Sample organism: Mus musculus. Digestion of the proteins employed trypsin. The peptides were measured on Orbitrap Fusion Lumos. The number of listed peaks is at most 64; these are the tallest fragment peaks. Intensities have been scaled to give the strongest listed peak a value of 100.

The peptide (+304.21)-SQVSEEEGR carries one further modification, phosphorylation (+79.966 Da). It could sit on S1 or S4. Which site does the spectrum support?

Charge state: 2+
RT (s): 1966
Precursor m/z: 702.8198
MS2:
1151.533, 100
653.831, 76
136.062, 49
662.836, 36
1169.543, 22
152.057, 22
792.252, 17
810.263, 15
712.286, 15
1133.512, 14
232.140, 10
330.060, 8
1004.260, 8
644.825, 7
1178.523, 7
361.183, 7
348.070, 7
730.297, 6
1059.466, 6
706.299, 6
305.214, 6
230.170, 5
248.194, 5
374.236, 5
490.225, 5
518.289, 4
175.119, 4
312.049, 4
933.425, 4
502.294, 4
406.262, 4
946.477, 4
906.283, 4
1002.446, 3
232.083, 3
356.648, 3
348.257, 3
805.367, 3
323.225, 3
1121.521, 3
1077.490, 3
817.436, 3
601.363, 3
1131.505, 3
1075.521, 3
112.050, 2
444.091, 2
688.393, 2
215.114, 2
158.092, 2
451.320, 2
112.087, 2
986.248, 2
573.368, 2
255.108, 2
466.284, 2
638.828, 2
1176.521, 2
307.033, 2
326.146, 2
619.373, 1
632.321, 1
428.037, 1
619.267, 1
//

y6 at 706.299, y7 at 805.367 and y8 at 933.425: consistent with S1, not with S4. Result: site S1, (+304.21)-S(+79.97)QVSEEEGR.

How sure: 0.99
Assigned peaks:
y1	175.119
y2	232.140
y3	361.183
y4	490.225
y5	619.267
y6	706.299
y7	805.367
y8	933.425
y1-NH3	158.092
y2-NH3	215.114
b2-H3PO4	502.294
b3-H3PO4	601.363
b4-H3PO4	688.393
b5-H3PO4	817.436
b6-H3PO4	946.477
b7-H3PO4	1075.521
precursor-H3PO4++	653.831
imm. R-NH3	112.087
tag ion	305.214